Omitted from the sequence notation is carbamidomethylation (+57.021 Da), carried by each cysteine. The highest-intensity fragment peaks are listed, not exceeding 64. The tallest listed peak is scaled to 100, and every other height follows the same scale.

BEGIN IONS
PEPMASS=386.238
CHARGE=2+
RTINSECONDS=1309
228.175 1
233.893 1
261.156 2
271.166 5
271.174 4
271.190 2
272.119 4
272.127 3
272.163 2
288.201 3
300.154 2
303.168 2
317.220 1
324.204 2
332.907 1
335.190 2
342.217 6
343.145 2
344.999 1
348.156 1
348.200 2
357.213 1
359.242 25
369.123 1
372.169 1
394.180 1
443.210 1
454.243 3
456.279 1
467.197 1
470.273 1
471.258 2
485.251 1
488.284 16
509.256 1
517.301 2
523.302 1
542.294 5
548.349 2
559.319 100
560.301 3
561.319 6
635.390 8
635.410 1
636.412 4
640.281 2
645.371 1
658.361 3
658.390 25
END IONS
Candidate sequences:
- LVAEALR (prob. 0.99)
Elemental formula: C34H62N10O10
Calculated monoisotopic mass: 770.4650 Da
Intensity explained: 71%
Bond coverage: 5 of 6
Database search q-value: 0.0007
Annotation:
288.201: y2
359.242: y3
488.284: y4
559.319: y5
658.390: y6
271.174: y2-NH3
342.217: y3-NH3
470.273: y4-H2O
471.258: y4-NH3
542.294: y5-NH3
272.127: int. AEA
300.154: int. VAE

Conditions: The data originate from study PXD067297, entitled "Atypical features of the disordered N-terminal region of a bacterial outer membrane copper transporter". Species sampled: Caulobacter vibrioides NA1000. Experimental condition: strain: NA1000; medium: PYE. Proteolysis: trypsin. What were the spectra measured on? timsTOF Pro.